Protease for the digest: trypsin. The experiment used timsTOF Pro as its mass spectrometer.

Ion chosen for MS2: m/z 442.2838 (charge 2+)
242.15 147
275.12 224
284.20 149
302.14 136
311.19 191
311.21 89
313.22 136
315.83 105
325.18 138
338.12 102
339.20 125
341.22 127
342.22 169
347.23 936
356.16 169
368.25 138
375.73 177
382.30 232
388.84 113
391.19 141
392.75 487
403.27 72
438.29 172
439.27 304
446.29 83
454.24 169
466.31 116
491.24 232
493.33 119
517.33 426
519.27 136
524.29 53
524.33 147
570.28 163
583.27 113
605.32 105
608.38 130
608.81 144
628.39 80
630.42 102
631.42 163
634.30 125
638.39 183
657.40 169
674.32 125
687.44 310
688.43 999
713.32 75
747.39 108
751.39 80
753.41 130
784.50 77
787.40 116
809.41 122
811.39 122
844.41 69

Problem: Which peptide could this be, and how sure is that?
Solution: VPGLAVISK [99%]

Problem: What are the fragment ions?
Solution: GLA internal (242.15), LAV internal (284.20), PGLA internal (339.20), y3 (347.23), y8^2 (392.75), y4 (446.29), y5 (517.33), y6 (630.42), y7 (687.44), y8 (784.50)

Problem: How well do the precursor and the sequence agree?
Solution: m/z calculated: 442.2842. Resulting error: -0.9 ppm.

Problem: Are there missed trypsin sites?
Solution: None were missed.

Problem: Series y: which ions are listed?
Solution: y3, y4, y5, y6, y7 and y8.